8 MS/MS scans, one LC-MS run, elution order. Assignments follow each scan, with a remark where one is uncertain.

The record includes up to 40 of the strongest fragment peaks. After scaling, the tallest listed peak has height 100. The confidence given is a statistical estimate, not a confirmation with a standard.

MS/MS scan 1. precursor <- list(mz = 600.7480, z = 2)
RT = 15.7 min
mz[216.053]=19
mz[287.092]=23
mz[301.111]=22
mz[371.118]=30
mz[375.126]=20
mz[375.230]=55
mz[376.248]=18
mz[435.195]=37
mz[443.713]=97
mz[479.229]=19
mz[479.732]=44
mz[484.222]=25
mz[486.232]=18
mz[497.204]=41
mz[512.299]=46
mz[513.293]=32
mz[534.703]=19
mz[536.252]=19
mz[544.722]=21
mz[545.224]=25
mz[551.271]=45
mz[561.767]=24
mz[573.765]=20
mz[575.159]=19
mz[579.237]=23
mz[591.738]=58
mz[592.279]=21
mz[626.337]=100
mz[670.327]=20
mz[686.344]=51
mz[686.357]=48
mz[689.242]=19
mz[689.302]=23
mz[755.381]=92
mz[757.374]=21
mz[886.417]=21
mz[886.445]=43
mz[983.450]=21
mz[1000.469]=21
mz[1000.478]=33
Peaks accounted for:
375.230  y3
435.195  y7-17^2
443.713  y7^2
479.229  y8^2
512.299  y4
575.159  b4
591.738  parent-18^2
626.337  y5
755.381  y6
886.417  y7
Proposed peptide: Y(ph)AMENHSLR
Confidence: 99%
Chemical formula: C47H74N15O18PS; Calculated mass: 1199.4795 Da; Source protein: Kinesin-like protein KIF15 (KIF15, Q9NS87); Residues whose order the peaks leave open: S7-R9

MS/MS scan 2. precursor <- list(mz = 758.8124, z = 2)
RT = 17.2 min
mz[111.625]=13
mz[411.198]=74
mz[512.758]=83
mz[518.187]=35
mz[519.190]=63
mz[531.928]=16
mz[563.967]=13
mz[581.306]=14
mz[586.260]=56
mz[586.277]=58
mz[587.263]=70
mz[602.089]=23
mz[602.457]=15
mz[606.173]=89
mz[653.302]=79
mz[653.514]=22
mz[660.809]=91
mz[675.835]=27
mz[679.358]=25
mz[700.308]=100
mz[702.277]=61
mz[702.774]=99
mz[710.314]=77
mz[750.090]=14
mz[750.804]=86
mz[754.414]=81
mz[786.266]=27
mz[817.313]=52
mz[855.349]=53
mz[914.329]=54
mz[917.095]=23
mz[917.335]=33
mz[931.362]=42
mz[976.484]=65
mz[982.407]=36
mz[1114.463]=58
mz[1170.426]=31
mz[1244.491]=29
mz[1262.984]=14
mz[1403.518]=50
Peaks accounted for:
518.187  b4
586.260  y4
700.308  y5
702.277  y11^2
702.774  y11^2 isotope
817.313  b7
914.329  b8-17
931.362  b8
982.407  y8-17
1114.463  y9
1403.518  y11
Proposed peptide: LC(cam)EDQNGNPY(ph)VK
Confidence: 90%
Chemical formula: C60H94N17O25PS; Calculated mass: 1515.6065 Da; Source protein: Kinesin-like protein KIF20A (KIF20A, O95235); Residues whose order the peaks leave open: C2-E3, Q5-G7, P9-K12

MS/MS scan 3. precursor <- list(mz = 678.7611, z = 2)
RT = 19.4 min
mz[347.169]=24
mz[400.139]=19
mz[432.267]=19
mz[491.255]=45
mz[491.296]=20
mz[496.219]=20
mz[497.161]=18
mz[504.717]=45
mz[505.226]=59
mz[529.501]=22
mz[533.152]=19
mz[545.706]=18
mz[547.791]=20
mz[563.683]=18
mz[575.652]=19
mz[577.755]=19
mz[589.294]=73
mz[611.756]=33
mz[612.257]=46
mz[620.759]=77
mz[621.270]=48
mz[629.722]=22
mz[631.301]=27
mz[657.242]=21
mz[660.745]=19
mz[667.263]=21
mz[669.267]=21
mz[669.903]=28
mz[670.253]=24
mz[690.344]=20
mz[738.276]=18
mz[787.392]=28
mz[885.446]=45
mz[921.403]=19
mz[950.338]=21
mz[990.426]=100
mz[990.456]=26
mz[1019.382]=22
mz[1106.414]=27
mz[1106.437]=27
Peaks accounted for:
504.717  y10-98^2
670.253  parent-17^2
921.403  y9-98
1019.382  y9
1106.414  y10
Proposed peptide: SYSS(ph)GGEDGYVR
Confidence: 55%

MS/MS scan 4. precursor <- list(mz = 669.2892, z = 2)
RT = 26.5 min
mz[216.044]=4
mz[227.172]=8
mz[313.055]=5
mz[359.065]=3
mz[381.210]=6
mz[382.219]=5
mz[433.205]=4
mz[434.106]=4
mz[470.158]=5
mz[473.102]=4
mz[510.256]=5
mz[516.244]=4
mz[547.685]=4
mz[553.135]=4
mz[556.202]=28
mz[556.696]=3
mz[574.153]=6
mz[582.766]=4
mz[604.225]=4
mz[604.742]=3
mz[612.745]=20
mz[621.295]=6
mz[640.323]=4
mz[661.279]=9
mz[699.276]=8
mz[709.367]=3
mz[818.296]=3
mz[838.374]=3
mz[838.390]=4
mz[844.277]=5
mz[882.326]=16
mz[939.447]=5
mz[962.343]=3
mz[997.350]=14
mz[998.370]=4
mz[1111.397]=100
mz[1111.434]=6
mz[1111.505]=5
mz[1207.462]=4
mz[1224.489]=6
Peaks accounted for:
216.044  immonium Y(ph)
227.172  b2
359.065  internal DY(ph)
381.210  y3
510.256  y4
547.685  y8-17^2
556.202  y8^2
604.225  y9-17^2
612.745  y9^2
621.295  y5-18
699.276  b5
882.326  y6
997.350  y7
1111.397  y8
1207.462  y9-17
1224.489  y9
Proposed peptide: IINDY(ph)EEFSK
Confidence: 99%
Chemical formula: C57H85N12O23P; Calculated mass: 1336.5588 Da; Source protein: Caspase-8 (CASP8, Q14790); Residues whose order the peaks leave open: F8-K10

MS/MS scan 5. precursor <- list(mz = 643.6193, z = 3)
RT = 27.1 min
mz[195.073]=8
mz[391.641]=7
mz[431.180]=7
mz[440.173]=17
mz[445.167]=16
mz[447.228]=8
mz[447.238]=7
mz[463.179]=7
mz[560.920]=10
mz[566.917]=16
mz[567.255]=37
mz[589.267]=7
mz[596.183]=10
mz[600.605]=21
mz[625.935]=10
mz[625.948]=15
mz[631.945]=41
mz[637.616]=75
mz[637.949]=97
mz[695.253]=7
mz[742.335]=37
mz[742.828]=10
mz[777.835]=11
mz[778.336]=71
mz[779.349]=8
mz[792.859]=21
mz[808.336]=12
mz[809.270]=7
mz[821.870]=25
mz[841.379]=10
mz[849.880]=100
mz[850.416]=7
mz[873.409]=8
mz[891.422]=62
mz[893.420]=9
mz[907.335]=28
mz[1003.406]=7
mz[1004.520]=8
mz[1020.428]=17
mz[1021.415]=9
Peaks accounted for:
447.238  y3
463.179  b8^2
567.255  b10-18^2
600.605  y15^3
637.616  parent-18^3
637.949  parent-17^3
742.335  y11^2
778.336  y6
792.859  y12^2
849.880  y14^2
873.409  y7-18
891.422  y7
907.335  b8-18
1020.428  b9-18
Proposed peptide: ETGGTY(ph)HVILDESHYK
Confidence: 90%
Chemical formula: C82H122N21O31P; Calculated mass: 1927.8353 Da; Residues whose order the peaks leave open: Y6-V8, D11-S13, H14-K16

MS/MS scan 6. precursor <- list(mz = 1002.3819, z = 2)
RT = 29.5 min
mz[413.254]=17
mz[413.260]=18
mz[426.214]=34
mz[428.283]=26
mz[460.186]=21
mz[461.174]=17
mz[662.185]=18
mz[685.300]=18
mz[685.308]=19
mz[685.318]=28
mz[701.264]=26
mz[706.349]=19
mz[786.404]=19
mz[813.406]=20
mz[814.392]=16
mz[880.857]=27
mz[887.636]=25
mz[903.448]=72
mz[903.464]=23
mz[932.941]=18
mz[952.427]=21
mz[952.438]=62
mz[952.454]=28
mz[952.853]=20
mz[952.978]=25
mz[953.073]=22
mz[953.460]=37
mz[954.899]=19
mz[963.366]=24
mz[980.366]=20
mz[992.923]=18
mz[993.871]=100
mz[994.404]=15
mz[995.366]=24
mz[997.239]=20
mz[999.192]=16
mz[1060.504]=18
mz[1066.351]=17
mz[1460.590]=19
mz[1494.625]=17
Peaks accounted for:
685.308  y5
813.406  y6
993.871  parent-17^2
994.404  y7
Proposed peptide: NDNDSWDYT(ph)KPY(ph)LGR
Confidence: 35%
Not ruled out: NDNDS(ph)WDYTKPY(ph)LGR, 15%; NDNDSWDY(ph)TKPY(ph)LGR, 10%

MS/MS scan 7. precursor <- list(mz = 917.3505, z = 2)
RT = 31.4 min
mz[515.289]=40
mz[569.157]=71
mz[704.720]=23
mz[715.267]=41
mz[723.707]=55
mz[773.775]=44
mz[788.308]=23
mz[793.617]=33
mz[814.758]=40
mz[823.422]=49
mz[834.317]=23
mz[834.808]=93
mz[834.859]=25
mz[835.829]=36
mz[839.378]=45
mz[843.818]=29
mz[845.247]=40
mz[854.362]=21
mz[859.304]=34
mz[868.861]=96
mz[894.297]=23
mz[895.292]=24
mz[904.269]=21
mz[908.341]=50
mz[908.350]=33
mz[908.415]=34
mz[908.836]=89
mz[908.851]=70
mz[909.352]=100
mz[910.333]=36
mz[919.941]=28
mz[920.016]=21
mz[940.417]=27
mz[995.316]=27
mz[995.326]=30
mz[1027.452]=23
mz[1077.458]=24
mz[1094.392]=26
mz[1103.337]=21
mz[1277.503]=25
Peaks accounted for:
569.157  y3
788.308  y12^2
834.808  b13^2
839.378  b7
843.818  y13-18^2
894.297  y6
895.292  y6 isotope
908.350  parent-18^2
908.836  parent-17^2
908.851  parent-18^2 isotope
909.352  parent-18^2 2nd isotope
940.417  b8
995.326  y7
1077.458  b9
1094.392  y8
Proposed peptide: EESAHWVTHTSY(ph)C(cam)F
Confidence: 95%
Chemical formula: C78H105N20O28PS; Calculated mass: 1832.6866 Da; Source protein: Replication termination factor 2 (RTF2, Q9BY42); Residues whose order the peaks leave open: S3-W6, T10-S11, Y12-C13

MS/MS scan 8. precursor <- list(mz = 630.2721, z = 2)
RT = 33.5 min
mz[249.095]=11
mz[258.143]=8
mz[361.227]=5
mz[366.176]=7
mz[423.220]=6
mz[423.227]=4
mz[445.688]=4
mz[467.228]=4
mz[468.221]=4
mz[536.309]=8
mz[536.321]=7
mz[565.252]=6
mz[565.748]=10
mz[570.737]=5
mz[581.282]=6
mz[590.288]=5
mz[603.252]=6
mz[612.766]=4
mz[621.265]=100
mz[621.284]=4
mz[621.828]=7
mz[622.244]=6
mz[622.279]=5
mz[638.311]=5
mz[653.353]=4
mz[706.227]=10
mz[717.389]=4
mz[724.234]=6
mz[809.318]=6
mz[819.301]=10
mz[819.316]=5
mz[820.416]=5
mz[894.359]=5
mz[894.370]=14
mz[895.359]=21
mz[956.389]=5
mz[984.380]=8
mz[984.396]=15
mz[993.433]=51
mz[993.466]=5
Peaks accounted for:
249.095  b2-18
258.143  y2-18
366.176  b3
423.227  y3
536.309  y4
565.748  y8^2
581.282  parent-98^2
621.265  parent-18^2
706.227  b5-18
724.234  b5
819.301  b6-18
894.359  y6
956.389  a7
984.380  b7
993.433  y7
Proposed peptide: EHVY(ph)DLFEK
Confidence: 99%
Chemical formula: C55H79N12O20P; Calculated mass: 1258.5271 Da; Source protein: Spliceosome associated factor 3, U4/U6 recycling protein (SART3, Q15020); Residues whose order the peaks leave open: Y4-D5, E8-K9

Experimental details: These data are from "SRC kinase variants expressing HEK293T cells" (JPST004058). The sample was taken from Homo sapiens. The sample: strain: HEK293T; material: cell lysate; extract: TiO2 phosphopeptide enrichment. Proteolysis was carried out with trypsin.